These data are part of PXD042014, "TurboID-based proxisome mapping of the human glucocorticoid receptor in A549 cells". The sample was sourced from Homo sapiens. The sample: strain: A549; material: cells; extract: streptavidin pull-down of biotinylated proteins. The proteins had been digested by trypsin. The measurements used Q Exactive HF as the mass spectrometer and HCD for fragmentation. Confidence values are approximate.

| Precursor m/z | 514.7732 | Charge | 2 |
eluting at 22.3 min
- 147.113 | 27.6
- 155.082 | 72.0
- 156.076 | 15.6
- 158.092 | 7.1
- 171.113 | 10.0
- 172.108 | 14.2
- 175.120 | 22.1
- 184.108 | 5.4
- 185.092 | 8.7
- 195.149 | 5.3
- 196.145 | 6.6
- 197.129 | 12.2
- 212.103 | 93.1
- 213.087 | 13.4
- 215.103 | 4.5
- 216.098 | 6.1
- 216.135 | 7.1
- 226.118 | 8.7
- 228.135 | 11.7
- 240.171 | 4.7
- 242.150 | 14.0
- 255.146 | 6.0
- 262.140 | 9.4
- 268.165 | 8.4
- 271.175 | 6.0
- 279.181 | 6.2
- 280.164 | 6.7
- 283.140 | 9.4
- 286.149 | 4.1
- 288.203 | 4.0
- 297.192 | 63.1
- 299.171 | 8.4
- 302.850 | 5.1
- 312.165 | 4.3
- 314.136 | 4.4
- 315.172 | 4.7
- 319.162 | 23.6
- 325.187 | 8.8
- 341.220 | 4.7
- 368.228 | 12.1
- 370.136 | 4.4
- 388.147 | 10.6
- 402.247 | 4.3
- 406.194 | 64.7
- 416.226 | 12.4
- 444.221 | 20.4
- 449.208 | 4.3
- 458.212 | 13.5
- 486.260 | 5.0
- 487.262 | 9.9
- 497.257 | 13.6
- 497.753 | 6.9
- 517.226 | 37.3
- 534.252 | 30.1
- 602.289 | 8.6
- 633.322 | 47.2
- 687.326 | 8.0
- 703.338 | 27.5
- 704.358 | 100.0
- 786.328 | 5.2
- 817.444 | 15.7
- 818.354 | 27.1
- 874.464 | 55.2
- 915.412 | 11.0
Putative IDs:
1. GPGLAVQSGDK (0.99)
Mass error: +2.0 ppm; Intensity explained: 67%; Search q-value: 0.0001; From protein: RNA-binding protein 14 (RBM14, Q96PK6); Protein's organism: Homo sapiens; Observed mass: 1027.532 Da
Peak assignments:
y7 704.36
b3 212.10
b2 155.08
y4 406.19
a4 297.19
y9 874.46
y6 633.32
y5-NH3 517.23
y5 534.25
y1 147.11
y3 319.16
y8 817.44
int. GLA 242.15
int. VQ 228.14
int. QSGD 388.15
int. GL 171.11
y2 262.14
b4 325.19
int. AVQ 299.17
int. PGL 268.17
y7-NH3 687.33
int. QS 216.10
a3 184.11
y10(2+) 486.26
int. GLAV 341.22